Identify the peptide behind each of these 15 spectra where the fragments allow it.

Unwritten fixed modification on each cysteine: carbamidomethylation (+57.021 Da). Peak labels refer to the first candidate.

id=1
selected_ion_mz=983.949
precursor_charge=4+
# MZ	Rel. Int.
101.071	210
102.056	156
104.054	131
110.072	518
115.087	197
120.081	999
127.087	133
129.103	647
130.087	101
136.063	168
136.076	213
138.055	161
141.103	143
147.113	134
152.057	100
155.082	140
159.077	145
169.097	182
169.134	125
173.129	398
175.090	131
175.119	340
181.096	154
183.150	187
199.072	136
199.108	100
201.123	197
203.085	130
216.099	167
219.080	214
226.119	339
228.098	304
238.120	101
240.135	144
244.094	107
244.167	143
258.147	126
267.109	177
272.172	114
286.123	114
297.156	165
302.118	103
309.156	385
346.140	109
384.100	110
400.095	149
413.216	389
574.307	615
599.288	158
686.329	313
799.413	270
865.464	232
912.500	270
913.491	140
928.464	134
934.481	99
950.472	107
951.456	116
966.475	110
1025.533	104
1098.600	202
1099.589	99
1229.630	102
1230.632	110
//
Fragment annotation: 147.11 y1; 413.22 y3; 599.29 y4; 686.33 y5; 799.41 y6; 912.50 y7; 1098.60 y9; 1229.63 y10; 219.08 b2; 400.10 b3; 129.10 y1-H2O; 130.09 y1-NH3; 258.15 y2-H2O; 155.08 b2-CH4SO; 302.12 b3-H3PO4; 216.10 int GSA; 297.16 int PQA; 101.07 imm(Q); 102.06 imm(E); 104.05 imm(M); 110.07 imm(H); 120.08 imm(F); 1230.63 y10 M+1
Candidates:
1. AM(ox)T(ph)PQATGFSQVSQRPMAANESTGSAMSVLLSWHEK at M+1 (confidence 0.35)
2. AMT(ph)PQATGFSQVSQRPM(ox)AANESTGSAMSVLLSWHEK at M+1 (confidence 0.30)
3. AM(ox)T(ph)PQATGFSQVSQRPMAAN(deam)ESTGSAMSVLLSWHEK (confidence 0.05)
4. AMT(ph)PQATGFSQVSQRPMAANESTGSAM(ox)SVLLSWHEK at M+1 (confidence 0.05)
5. another sequence or form (confidence 0.25)
Neutral mass: 3931.767 Da (M+1 peak)

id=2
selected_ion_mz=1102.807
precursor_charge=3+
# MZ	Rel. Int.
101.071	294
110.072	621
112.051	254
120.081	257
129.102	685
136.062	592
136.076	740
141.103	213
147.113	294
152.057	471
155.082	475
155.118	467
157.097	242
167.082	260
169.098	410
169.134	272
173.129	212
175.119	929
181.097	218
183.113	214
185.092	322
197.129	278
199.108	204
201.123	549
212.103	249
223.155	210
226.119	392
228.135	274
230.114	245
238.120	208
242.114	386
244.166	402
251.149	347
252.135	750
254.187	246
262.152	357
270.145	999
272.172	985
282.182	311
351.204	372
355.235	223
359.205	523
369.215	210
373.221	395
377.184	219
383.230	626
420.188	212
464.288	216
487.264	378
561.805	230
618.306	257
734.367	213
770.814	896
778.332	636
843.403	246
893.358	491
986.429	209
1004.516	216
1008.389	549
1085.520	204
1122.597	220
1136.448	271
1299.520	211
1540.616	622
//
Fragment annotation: 175.12 y1; 272.17 y2; 359.21 y3; 487.26 y4; 618.31 y5; 778.33 y6; 893.36 y7; 1008.39 y8; 1136.45 y9; 1299.52 y10; 1540.62 y13; 770.81 y13++; 201.12 b2; 183.11 b2-H2O; 270.15 b3-H2O; 383.23 b4-H2O; 734.37 b15-H3PO4++; 173.13 a2; 155.08 int PG; 157.10 int SP-CO; 167.08 int SP-H2O; 185.09 int SP; 212.10 int SAA-H2O; 230.11 int SAA; 242.11 int SPG; 369.22 int ALSP; 101.07 imm(Q); 110.07 imm(H); 136.08 imm(Y)
Candidates:
1. ISSIVS(ph)TTDSHQSAALSPGSYQDDCMQSPR at M+1 (confidence 0.20)
2. ISS(ph)IVSTTDSHQSAALSPGSYQDDCMQSPR at M+1 (confidence 0.15)
3. ISSIVSTTDSHQS(ph)AALSPGSYQDDCMQSPR at M+1 (confidence 0.15)
4. ISSIVSTTDS(ph)HQSAALSPGSYQDDCMQSPR at M+1 (confidence 0.10)
5. another sequence or form (confidence 0.40)
The peaks do not settle the modification site.
Neutral mass: 3305.399 Da (M+1 peak)

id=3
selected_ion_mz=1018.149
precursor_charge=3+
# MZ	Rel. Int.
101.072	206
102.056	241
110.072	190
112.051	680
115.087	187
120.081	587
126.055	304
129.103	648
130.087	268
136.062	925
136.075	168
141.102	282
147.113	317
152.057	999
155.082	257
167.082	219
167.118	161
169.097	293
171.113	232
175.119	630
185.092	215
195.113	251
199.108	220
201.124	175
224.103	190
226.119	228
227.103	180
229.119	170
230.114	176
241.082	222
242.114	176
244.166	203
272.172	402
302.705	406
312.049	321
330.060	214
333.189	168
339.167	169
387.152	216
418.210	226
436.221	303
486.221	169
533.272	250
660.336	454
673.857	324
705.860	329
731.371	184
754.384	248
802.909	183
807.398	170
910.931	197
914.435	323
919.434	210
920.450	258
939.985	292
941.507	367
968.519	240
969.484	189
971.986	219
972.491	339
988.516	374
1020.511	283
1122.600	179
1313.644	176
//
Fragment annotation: 175.12 y1; 333.19 y3; 660.34 y6; 731.37 y7; 941.51 y9; 1313.64 y13; 705.86 y14++; 754.38 y15++; 802.91 y16++; 971.99 y20++; 1020.51 y21++; 673.86 y14-CH4SO++; 939.99 y20-CH4SO++; 988.52 y21-CH4SO++; 914.44 b10-H3PO4; 101.07 a1; 224.10 int PGS-H2O; 242.11 int PGS; 339.17 int PPSG; 436.22 int PPPSG; 486.22 int PTEGT; 533.27 int PPPSGP; 102.06 imm(E); 120.08 imm(F); 972.49 y20++ M+1
Candidates:
1. QGT(ph)PGSVTGFPPPSGPPPPGM(ox)APLAPTEGTR at M+1 (confidence 0.55)
2. QGTPGS(ph)VTGFPPPSGPPPPGM(ox)APLAPTEGTR at M+1 (confidence 0.20)
3. QGTPGSVT(ph)GFPPPSGPPPPGM(ox)APLAPTEGTR at M+1 (confidence 0.10)
The peaks do not settle the modification site.
Neutral mass: 3051.425 Da (M+1 peak)

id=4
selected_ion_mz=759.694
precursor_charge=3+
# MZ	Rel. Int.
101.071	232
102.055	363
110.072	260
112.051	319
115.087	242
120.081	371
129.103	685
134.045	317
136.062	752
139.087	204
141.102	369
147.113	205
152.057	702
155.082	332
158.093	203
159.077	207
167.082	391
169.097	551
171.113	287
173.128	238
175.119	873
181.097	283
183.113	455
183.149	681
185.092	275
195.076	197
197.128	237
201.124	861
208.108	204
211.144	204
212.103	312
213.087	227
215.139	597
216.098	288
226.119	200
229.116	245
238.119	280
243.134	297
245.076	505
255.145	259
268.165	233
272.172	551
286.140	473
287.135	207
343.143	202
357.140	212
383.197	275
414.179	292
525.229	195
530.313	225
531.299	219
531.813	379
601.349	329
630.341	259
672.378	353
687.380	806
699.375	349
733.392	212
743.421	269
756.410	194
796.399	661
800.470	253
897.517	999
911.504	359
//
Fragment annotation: 175.12 y1; 272.17 y2; 687.38 y7; 800.47 y8; 897.52 y9; 243.13 b2; 158.09 y1-NH3; 255.15 y2-NH3; 383.20 b4-H2O; 102.06 a1; 215.14 a2; 268.17 int PLG; 287.14 int ASQ; 525.23 int PPDNT; 101.07 imm(Q)
Candidates:
1. ELASQASS(ph)PPDNTPLGSSALPR at M+2 (confidence 0.40)
2. ELAS(ph)QASSPPDNTPLGSSALPR at M+2 (confidence 0.20)
3. ELASQASSPPDNT(ph)PLGSSALPR at M+2 (confidence 0.15)
4. ELASQAS(ph)SPPDNTPLGSSALPR at M+2 (confidence 0.15)
The peaks do not settle the modification site.
Neutral mass: 2276.060 Da (M+2 peak)

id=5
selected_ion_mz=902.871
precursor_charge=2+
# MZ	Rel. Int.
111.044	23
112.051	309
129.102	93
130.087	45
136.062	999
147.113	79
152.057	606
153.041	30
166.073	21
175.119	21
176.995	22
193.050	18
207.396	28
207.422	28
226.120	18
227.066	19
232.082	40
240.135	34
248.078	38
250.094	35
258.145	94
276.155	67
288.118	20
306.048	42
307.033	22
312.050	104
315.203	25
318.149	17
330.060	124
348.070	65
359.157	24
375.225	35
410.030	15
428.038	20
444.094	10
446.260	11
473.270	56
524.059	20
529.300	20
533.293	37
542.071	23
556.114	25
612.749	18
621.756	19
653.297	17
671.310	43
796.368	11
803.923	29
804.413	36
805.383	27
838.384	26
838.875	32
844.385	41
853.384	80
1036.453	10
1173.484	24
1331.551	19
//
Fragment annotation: 147.11 y1; 276.16 y2; 375.23 y3; 446.26 y4; 533.29 y5; 129.10 y1-H2O; 130.09 y1-NH3; 258.15 y2-H2O; 671.31 b7-H3PO4; 1173.48 b12-H3PO4; 1331.55 b14-H3PO4; 853.38 precursor-H3PO4++
Candidates:
1. ASSRAT(ph)DASNDDSAVEK at M+1 (confidence 0.30)
2. ASS(ph)RATDASNDDSAVEK at M+1 (confidence 0.20)
3. AS(ph)SRATDASNDDSAVEK at M+1 (confidence 0.20)
4. ASSRATDAS(ph)NDDSAVEK at M+1 (confidence 0.15)
The peaks do not settle the modification site.
Neutral mass: 1803.727 Da (M+1 peak)

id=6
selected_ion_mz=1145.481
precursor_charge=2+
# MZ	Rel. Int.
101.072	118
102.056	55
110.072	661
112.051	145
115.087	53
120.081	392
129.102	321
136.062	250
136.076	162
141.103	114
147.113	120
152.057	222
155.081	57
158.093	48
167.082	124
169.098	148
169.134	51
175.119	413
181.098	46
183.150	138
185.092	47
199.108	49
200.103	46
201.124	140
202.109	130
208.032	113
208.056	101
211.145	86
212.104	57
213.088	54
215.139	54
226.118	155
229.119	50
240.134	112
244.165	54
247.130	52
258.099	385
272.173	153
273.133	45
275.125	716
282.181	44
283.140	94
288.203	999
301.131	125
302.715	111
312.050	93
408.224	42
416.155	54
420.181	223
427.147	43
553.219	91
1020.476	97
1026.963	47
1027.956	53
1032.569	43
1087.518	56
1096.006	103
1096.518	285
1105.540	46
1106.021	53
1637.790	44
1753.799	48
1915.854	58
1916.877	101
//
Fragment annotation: 175.12 y1; 288.20 y2; 1032.57 y10; 275.13 b2; 553.22 b4; 158.09 y1-NH3; 1915.85 y17-H3PO4; 1026.96 y18-H3PO4++; 420.18 b3-H2O; 247.13 a2; 416.16 int HYD; 102.06 imm(E); 110.07 imm(H); 136.08 imm(Y)
Candidates:
1. HHYDYS(ph)DEESLASTGIDIR at M+2 (confidence 0.80)
2. another sequence or form (confidence 0.20)
Neutral mass: 2288.947 Da (M+2 peak)

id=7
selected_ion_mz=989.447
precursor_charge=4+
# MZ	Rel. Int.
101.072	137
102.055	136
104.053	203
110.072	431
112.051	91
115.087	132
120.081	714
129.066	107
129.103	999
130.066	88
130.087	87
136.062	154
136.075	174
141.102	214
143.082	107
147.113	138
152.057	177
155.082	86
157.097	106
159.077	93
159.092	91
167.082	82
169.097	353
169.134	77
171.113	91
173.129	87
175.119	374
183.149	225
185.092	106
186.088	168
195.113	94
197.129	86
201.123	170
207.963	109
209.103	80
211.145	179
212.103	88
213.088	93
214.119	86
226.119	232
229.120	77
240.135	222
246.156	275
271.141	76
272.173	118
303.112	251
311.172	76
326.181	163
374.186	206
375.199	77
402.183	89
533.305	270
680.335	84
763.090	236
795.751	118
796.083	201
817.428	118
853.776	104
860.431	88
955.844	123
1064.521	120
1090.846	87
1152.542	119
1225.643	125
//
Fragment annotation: 175.12 y1; 246.16 y2; 375.20 y3; 303.11 b4; 402.18 b5; 1225.64 y21-H3PO4++; 374.19 a5; 214.12 int GVG; 101.07 imm(Q); 102.06 imm(E); 104.05 imm(M); 110.07 imm(H); 120.08 imm(F)
Candidates:
1. GGMGVGQGEDGTDDEPLLFAMS(ph)ELERPSRHSLEEAR at M+2 (confidence 0.25)
2. GGMGVGQGEDGTDDEPLLFAMSELERPSRHS(ph)LEEAR at M+2 (confidence 0.15)
3. GGMGVGQGEDGTDDEPLLFAMSELERPS(ph)RHSLEEAR at M+2 (confidence 0.10)
4. GGMGVGQGEDGT(ph)DDEPLLFAMSELERPSRHSLEEAR at M+2 (confidence 0.05)
5. another sequence or form (confidence 0.45)
The peaks do not settle the modification site.
Neutral mass: 3953.759 Da (M+2 peak)

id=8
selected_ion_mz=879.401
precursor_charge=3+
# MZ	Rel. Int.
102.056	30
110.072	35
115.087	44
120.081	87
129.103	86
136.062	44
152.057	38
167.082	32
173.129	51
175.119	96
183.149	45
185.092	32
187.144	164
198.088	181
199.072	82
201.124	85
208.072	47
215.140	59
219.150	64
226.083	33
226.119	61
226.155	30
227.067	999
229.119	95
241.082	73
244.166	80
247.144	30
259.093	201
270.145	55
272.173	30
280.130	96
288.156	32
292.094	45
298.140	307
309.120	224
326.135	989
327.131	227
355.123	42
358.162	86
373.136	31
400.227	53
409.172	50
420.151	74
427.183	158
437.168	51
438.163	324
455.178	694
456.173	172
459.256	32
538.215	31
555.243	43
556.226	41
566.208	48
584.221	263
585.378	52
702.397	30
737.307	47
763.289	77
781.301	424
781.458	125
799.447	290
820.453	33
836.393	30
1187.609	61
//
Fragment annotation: nothing assigned
Candidates: unidentified
Neutral mass: 2635.181 Da

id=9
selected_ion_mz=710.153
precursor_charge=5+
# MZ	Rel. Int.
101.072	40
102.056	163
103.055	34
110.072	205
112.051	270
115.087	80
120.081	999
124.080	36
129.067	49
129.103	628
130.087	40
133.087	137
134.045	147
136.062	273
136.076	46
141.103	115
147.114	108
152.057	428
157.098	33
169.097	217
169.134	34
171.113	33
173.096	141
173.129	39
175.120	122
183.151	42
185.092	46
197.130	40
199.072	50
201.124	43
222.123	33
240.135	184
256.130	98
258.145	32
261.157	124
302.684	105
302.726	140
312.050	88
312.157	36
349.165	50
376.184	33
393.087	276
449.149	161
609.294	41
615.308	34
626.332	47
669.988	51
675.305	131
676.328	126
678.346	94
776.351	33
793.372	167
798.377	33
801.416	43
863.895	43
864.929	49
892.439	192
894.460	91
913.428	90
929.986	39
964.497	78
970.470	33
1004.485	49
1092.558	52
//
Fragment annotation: 147.11 y1; 261.16 y2; 376.18 y3; 678.35 y6; 793.37 y7; 892.44 y8; 1092.56 y10; 258.15 b2; 129.10 y1-H2O; 130.09 y1-NH3; 776.35 y7-NH3; 240.14 b2-H2O; 798.38 b14-H2O++; 863.90 b15-H2O++; 913.43 b16-H2O++; 929.99 b17-H3PO4++; 970.47 b17-NH3++; 102.06 a1; 256.13 int SPA; 110.07 imm(H); 136.08 imm(Y)
Candidates:
1. EKS(ph)PPGYHDGRPVIMVLSPAIESIVDSSKDNK at M+1 (confidence 0.75)
2. EKSPPGYHDGRPVIMVLS(ph)PAIESIVDSSKDNK at M+1 (confidence 0.15)
3. another sequence or form (confidence 0.10)
The peaks do not settle the modification site.
Neutral mass: 3545.729 Da (M+1 peak)

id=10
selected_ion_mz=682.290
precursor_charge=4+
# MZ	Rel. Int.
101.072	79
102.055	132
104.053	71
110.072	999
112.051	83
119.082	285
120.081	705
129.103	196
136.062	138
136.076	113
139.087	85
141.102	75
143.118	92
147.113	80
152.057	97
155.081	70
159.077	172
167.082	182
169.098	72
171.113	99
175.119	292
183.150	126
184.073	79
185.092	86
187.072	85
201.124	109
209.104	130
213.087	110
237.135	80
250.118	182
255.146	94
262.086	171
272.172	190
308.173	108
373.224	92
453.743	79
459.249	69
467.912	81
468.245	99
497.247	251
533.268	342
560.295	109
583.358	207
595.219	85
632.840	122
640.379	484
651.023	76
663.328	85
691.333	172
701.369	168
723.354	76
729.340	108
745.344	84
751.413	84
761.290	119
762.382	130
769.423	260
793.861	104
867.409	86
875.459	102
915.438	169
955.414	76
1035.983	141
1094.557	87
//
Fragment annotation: 175.12 y1; 459.25 y3; 560.30 y4; 691.33 y5; 762.38 y6; 875.46 y7; 915.44 y16++; 1035.98 y19++; 723.35 y20+++; 262.09 b2; 745.34 y6-NH3; 102.06 imm(E); 104.05 imm(M); 110.07 imm(H); 120.08 imm(F)
Candidates:
1. TCES(ph)PPGSPASDRDPTDLAMTHFR at M+1 (confidence 0.85)
2. TCESPPGS(ph)PASDRDPTDLAMTHFR at M+1 (confidence 0.05)
The peaks do not settle the modification site.
Calculated monoisotopic mass: 2724.1309 Da
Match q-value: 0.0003
Neutral mass: 2725.131 Da (M+1 peak)

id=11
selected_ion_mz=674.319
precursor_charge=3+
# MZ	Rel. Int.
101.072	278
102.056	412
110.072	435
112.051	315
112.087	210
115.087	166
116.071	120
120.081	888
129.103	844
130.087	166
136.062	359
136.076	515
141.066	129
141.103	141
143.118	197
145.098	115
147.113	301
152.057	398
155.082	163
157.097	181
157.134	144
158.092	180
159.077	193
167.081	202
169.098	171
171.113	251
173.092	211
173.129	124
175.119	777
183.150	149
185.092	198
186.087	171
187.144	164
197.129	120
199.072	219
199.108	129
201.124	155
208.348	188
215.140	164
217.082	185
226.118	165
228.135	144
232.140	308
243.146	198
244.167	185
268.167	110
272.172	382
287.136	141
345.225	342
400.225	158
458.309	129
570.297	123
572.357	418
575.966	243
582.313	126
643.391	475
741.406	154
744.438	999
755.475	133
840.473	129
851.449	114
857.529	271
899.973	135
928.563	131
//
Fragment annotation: 175.12 y1; 232.14 y2; 345.23 y3; 458.31 y4; 572.36 y5; 643.39 y6; 744.44 y7; 857.53 y8; 928.56 y9; 243.15 b2; 158.09 y1-NH3; 226.12 b2-NH3; 287.14 int TAN; 102.06 imm(E); 112.09 imm(R-NH3); 136.08 imm(Y)
Candidates:
1. NKS(ph)YDTSSEAITANIIGR at M+1 (confidence 0.30)
2. NKSYDTSS(ph)EAITANIIGR at M+1 (confidence 0.20)
3. NKSYDT(ph)SSEAITANIIGR at M+1 (confidence 0.20)
4. NKSYDTS(ph)SEAITANIIGR at M+1 (confidence 0.15)
5. another sequence or form (confidence 0.15)
The peaks do not settle the modification site.
Neutral mass: 2019.935 Da (M+1 peak)

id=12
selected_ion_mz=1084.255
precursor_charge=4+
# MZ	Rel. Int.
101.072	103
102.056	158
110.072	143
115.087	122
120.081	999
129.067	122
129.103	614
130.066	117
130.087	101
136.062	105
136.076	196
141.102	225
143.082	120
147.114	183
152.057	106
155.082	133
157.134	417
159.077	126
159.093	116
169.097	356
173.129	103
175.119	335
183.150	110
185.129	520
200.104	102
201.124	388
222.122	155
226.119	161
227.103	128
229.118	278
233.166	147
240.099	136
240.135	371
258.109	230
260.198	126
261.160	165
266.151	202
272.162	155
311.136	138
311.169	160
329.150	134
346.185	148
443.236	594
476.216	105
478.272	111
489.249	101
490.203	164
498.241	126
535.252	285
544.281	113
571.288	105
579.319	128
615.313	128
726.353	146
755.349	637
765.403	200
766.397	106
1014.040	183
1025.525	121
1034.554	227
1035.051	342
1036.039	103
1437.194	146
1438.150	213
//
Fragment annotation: 147.11 y1; 260.20 y2; 478.27 y4; 579.32 y5; 765.40 y6; 726.35 y17+++; 1437.19 y23++; 185.13 b2; 272.16 b3; 129.10 y1-H2O; 130.09 y1-NH3; 157.13 a2; 226.12 int APG; 266.15 int PPA; 535.25 int PPAPGD; 101.07 imm(Q); 102.06 imm(E); 110.07 imm(H); 120.08 imm(F); 136.08 imm(Y); 159.09 imm(W)
Candidates:
1. IASSTFPPAPGDHT(ph)PPYPELYQELDDKNFCVWTSMLK at M+2 (confidence 0.35)
2. IASST(ph)FPPAPGDHTPPYPELYQELDDKNFCVWTSMLK at M+2 (confidence 0.20)
3. IASS(ph)TFPPAPGDHTPPYPELYQELDDKNFCVWTSMLK at M+2 (confidence 0.10)
4. IASSTFPPAPGDHTPPYPELY(ph)QELDDKNFCVWTSMLK at M+2 (confidence 0.10)
5. another sequence or form (confidence 0.25)
The peaks do not settle the modification site.
Neutral mass: 4332.991 Da (M+2 peak)

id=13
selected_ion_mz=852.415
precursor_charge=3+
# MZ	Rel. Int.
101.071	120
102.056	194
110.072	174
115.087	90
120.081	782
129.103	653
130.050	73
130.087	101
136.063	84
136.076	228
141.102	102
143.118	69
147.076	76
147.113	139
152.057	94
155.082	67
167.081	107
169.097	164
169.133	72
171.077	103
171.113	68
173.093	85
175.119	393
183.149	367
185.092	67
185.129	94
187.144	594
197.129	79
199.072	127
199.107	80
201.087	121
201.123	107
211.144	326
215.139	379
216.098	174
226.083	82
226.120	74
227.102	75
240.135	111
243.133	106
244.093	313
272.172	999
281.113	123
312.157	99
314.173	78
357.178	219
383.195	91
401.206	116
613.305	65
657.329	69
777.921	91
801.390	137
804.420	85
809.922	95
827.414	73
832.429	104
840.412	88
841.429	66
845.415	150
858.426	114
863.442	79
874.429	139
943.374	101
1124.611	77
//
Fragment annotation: 175.12 y1; 272.17 y2; 943.37 y8; 215.14 b2; 401.21 b4; 858.43 b9; 657.33 y6-H3PO4; 845.42 y8-H3PO4; 197.13 b2-H2O; 383.20 b4-H2O; 840.41 b9-H2O; 187.14 a2; 244.09 int DGA; 314.17 int ALE; 357.18 int DGAL; 102.06 imm(E)
Candidates:
1. TLADLTDGALESTPLLSTSNTT(ph)PR at M+1 (confidence 0.40)
2. TLADLTDGALESTPLLSTS(ph)NTTPR at M+1 (confidence 0.20)
3. TLADLTDGALESTPLLS(ph)TSNTTPR at M+1 (confidence 0.10)
4. TLADLTDGALESTPLLSTSNT(ph)TPR at M+1 (confidence 0.10)
5. another sequence or form (confidence 0.20)
The peaks do not settle the modification site.
Neutral mass: 2554.223 Da (M+1 peak)

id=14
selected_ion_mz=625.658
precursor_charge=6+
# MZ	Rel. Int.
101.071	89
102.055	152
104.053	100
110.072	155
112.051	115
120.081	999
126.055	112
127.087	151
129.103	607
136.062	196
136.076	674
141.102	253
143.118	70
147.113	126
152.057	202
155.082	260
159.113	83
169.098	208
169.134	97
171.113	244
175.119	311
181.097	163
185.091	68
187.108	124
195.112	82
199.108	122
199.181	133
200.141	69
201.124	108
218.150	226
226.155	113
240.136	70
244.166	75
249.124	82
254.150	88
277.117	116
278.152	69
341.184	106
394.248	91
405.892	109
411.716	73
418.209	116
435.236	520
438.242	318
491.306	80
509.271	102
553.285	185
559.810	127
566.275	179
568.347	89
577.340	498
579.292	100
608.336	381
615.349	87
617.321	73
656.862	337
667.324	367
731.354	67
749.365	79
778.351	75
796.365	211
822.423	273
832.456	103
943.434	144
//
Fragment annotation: 175.12 y1; 553.29 y5; 822.42 y8; 411.72 y8++; 559.81 y11++; 608.34 y12++; 405.89 y12+++; 656.86 y13++; 155.08 b2; 254.15 b3; 341.18 b4; 509.27 b6; 127.09 a2; 226.16 a3; 394.25 int PPAK; 101.07 imm(Q); 110.07 imm(H)
Candidates:
1. GPVSPAPSIQQQSKTPPVVAST(ph)PTPPPAKPTAPSHGR at M+1 (confidence 0.25)
2. GPVSPAPSIQQQSKT(ph)PPVVASTPTPPPAKPTAPSHGR at M+1 (confidence 0.20)
3. GPVSPAPSIQQQSKTPPVVASTPT(ph)PPPAKPTAPSHGR at M+1 (confidence 0.15)
4. GPVSPAPSIQQQSKTPPVVAS(ph)TPTPPPAKPTAPSHGR at M+1 (confidence 0.15)
5. another sequence or form (confidence 0.25)
The peaks do not settle the modification site.
Neutral mass: 3747.904 Da (M+1 peak)

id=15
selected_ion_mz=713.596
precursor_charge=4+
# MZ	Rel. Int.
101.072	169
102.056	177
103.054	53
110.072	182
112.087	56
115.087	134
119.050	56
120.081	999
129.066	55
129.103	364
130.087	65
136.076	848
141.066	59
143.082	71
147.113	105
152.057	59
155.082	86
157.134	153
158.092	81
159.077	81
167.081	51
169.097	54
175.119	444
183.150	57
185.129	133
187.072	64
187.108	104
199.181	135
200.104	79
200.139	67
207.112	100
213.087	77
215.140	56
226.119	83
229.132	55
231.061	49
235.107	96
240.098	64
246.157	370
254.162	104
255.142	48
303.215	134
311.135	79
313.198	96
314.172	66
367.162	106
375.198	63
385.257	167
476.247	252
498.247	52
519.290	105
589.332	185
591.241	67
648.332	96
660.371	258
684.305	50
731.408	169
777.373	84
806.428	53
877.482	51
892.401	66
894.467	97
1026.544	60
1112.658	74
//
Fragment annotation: nothing assigned
Candidates: no confident match
Neutral mass: 2850.355 Da

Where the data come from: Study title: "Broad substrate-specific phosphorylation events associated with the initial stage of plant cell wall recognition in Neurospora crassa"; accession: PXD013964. Organism(s): Neurospora crassa. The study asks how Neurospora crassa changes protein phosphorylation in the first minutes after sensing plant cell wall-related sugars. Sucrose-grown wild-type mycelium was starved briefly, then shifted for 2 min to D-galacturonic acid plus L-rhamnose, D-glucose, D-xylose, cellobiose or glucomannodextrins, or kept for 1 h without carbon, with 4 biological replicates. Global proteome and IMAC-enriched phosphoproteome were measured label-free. Enzyme used for proteolysis: trypsin. The instrument was Q Exactive.